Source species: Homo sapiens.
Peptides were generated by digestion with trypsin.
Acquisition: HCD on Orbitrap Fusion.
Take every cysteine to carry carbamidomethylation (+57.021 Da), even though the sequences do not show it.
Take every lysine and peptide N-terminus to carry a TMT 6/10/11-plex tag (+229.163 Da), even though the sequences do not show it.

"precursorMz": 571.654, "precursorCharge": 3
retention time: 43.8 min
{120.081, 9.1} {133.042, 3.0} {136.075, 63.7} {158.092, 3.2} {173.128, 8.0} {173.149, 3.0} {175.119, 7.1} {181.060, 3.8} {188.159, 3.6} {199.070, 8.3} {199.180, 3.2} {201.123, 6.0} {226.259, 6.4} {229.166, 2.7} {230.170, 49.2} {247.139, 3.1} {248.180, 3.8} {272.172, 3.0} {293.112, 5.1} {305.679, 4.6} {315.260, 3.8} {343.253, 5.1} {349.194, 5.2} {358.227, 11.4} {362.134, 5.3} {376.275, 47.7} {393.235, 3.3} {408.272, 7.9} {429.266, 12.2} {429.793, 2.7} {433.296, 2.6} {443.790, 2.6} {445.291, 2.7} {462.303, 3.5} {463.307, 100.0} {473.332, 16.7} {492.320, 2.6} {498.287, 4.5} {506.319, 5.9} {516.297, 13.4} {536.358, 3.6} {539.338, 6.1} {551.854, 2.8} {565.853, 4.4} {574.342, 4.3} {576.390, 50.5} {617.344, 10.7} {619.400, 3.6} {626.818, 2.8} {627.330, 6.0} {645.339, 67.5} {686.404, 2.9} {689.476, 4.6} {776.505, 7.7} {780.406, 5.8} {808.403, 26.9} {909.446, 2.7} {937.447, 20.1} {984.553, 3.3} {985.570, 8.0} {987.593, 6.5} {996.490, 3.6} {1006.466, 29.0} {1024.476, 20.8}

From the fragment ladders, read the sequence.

The uncharged mass of the precursor at m/z 571.654 (3+) is 1711.940 Da.

For the y series, read from the C-terminus and start from water plus a proton (19.018):
y1 376.275: +357.257 = K(+229.16)
y2 463.307: +87.032 = S
y3 576.390: +113.083 = L/I
y4 689.476: +113.086 = L/I
y5 776.505: +87.029 = S
Spacing between the final y ion and MH+: 936.44 = residues left unassigned

b series, reading in from the N-terminus, initial value a proton (1.007):
b1 358.227: +357.220 = Q with the terminal +229.16
b2 429.266: +71.039 = A
b3 516.297: +87.031 = S
b4 645.339: +129.042 = E
b5 808.403: +163.064 = Y
b6 937.447: +129.044 = E
b7 1024.476: +87.029 = S

The match is QASEYESLISK (calculated mass 1711.940 Da). These steps cannot tell L from I.

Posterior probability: 0.99
Fragment annotation:
376.275  y1
463.307  y2
576.390  y3
689.476  y4
776.505  y5
358.227  b1
429.266  b2
516.297  b3
645.339  b4
808.403  b5
937.447  b6
1024.476  b7
498.287  b3-18
627.330  b4-18
1006.466  b7-18
617.344  a4
780.406  a5
909.446  a6
173.128  int(SL-28)
201.123  int(SL)
293.112  int(EY)
136.075  imm Y
230.170  tag ion